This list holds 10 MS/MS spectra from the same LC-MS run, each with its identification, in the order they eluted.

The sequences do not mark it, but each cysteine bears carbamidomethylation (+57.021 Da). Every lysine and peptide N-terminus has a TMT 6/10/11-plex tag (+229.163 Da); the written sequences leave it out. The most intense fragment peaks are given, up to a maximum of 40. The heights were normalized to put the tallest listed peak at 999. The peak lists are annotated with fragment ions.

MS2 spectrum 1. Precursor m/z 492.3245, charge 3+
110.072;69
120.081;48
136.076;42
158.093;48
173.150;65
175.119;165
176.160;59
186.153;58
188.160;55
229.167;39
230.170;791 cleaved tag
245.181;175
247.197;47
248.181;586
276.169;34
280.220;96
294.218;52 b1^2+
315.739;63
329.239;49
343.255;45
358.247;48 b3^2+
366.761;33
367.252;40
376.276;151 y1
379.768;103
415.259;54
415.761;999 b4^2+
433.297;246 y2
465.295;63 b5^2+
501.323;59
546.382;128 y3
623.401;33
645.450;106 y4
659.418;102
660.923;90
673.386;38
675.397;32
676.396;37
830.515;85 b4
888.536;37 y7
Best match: KAGDVLGK (99%)
Calculated monoisotopic mass: 1473.9487 Da
Order taken from the database: A2-G3

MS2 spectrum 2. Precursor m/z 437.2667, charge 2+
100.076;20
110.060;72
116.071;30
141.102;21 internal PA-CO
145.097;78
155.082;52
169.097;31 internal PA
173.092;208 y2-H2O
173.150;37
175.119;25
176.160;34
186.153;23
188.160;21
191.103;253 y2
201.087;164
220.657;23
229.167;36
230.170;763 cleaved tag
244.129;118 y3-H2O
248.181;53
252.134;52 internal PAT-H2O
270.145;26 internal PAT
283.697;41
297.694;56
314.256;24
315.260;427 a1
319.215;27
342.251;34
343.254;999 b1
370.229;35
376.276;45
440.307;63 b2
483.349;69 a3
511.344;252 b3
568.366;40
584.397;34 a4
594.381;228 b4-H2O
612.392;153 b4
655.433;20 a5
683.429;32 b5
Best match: IPATATA (95%)
Calculated monoisotopic mass: 872.5170 Da
Order taken from the database: T6-A7

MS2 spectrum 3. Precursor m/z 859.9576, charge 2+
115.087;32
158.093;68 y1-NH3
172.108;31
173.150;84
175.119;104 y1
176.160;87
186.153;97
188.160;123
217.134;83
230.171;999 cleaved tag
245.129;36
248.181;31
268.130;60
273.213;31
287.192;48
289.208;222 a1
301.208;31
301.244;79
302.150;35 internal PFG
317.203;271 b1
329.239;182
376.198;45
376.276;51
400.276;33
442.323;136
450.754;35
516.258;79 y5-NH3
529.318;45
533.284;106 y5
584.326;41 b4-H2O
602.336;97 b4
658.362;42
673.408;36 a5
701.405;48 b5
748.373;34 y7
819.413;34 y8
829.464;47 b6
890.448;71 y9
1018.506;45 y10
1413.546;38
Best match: SPTSVQAASQPFGGR (99%)
Calculated monoisotopic mass: 1717.8950 Da
Order taken from the database: P2-S4, S9-Q10, P11-G14

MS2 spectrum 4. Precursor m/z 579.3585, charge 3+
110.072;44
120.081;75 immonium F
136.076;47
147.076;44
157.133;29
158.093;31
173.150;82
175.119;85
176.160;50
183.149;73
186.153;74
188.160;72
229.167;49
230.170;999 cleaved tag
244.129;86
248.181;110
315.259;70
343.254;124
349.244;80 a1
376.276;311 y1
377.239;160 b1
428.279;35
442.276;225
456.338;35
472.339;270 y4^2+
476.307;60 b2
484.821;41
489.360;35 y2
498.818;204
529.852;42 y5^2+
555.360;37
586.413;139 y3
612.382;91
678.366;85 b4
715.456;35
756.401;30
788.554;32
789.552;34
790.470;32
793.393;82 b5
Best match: FVSDDKPIK (99%)
Calculated monoisotopic mass: 1735.0489 Da
Order taken from the database: S3-D4

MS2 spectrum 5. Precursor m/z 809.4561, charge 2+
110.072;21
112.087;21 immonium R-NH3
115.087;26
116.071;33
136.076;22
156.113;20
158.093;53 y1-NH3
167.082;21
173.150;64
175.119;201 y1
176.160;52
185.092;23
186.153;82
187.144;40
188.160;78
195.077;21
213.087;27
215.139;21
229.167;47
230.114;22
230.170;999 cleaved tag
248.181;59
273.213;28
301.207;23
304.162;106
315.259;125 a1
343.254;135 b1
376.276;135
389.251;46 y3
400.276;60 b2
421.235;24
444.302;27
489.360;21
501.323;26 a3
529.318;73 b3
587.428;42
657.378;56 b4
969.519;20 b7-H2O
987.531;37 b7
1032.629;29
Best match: LGEQTTQLETLR (99%)
Calculated monoisotopic mass: 1616.8936 Da
Order taken from the database: T5-Q7, L8-E9, T10-L11

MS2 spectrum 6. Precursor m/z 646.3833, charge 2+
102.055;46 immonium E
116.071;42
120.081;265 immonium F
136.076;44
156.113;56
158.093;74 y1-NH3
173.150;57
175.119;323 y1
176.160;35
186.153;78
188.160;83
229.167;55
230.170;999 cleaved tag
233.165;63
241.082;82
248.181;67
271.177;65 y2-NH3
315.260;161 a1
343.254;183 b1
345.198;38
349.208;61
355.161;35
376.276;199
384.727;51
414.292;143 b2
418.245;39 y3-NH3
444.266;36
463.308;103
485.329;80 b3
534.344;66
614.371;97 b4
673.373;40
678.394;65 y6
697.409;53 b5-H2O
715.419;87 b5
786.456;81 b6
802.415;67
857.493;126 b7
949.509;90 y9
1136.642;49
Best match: LAAETAAFIR (99%)
Calculated monoisotopic mass: 1290.7499 Da
Order taken from the database: F8-I9

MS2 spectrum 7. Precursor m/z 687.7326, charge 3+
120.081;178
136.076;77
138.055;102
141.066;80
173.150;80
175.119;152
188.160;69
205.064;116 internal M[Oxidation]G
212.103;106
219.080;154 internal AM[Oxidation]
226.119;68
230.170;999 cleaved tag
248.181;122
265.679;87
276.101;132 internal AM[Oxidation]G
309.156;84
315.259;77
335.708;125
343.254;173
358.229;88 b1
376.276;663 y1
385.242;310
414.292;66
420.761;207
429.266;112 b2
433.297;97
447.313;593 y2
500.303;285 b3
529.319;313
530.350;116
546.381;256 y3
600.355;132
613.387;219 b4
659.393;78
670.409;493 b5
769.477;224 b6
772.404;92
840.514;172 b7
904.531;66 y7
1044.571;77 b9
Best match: QAAIGVAM[Oxidation]GIAGTEVAK (99%)
Calculated monoisotopic mass: 2060.1706 Da
Order taken from the database: M8-G9, A11-E14

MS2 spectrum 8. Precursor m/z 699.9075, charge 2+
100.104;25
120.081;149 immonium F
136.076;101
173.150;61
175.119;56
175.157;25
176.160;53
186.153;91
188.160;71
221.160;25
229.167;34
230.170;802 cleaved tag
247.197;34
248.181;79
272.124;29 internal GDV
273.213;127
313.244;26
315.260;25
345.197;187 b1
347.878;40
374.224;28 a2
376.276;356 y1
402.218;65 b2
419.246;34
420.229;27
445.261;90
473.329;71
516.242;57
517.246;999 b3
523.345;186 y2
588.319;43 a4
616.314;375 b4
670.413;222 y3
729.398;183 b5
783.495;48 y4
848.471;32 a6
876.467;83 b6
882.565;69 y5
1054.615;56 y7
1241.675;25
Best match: DGDVIFFK (99%)
Calculated monoisotopic mass: 1397.7960 Da
Order taken from the database: none

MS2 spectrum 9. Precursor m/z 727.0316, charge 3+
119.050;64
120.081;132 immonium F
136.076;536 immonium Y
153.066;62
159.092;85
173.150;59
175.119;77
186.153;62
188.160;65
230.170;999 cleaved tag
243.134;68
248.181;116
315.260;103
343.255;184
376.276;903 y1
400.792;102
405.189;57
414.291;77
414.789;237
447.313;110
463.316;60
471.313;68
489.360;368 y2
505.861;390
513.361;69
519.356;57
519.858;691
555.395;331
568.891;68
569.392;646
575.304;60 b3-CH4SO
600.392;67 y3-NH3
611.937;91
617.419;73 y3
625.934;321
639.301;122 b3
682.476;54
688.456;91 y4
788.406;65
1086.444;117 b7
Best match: FM[Oxidation]DCTADYLEAQLK (90%)
Calculated monoisotopic mass: 2178.0743 Da
Order taken from the database: F1-D3, C4-D7, Y8-E10

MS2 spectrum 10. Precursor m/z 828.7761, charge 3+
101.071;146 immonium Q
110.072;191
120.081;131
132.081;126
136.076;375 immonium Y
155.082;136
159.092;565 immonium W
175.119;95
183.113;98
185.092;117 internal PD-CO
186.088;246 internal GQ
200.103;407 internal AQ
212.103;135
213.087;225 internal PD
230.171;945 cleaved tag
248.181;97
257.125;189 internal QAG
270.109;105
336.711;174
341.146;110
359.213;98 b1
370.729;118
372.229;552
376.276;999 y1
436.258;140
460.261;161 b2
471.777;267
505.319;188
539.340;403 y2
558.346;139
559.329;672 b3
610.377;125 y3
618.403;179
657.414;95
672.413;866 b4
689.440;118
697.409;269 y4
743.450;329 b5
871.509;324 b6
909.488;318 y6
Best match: ETVLAQAGQVWYPDSAYK (99%)
Calculated monoisotopic mass: 2483.3102 Da
Order taken from the database: A7-Y12, P13-D14

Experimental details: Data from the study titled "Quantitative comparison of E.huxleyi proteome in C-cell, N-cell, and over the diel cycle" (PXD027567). This sample is of Emiliania huxleyi origin. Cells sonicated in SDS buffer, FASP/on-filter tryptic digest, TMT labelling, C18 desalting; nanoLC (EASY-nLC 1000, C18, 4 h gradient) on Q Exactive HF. Protease for the digest: trypsin. Instrument: Q Exactive HF; fragmentation: HCD.